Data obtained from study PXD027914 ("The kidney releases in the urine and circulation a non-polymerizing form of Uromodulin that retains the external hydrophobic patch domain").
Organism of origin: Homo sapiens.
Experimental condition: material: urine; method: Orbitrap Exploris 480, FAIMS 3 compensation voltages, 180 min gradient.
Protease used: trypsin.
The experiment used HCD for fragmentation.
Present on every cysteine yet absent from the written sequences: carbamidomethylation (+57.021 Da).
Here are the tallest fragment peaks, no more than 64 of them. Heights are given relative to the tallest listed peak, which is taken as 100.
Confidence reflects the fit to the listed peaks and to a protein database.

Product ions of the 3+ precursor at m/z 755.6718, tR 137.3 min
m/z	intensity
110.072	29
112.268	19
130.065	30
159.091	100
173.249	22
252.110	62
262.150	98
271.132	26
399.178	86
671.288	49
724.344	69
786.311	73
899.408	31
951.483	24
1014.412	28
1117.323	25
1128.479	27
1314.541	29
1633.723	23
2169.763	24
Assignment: [+43.0058]-AHFPLDVQWNDLDYMDSR [0.85]; else none of these [0.15]
Mods: carbamylation on the N-terminus; Molecular formula: C100H141N27O32S; Monoisotopic mass: 2263.9957 Da; Precursor mass error: -0.9 ppm; Matched intensity: 81%; Bonds covered: 10 of 17; Source protein: Lysosomal alpha-glucosidase (GAA, P10253); Protein's organism: Homo sapiens; Measured neutral mass: 2263.994 Da; Residues whose order the peaks leave open: A1-H2, P4-D6, V7-Q8, Y14-D16, S17-R18
Peak labels: 262.150 (y2); 671.288 (y5); 786.311 (y6); 899.408 (y7); 1014.412 (y8); 1128.479 (y9); 1314.541 (y10); 252.110 (b2); 399.178 (b3); 724.344 (b6); 951.483 (b8); 110.072 (imm(H)); 159.091 (imm(W))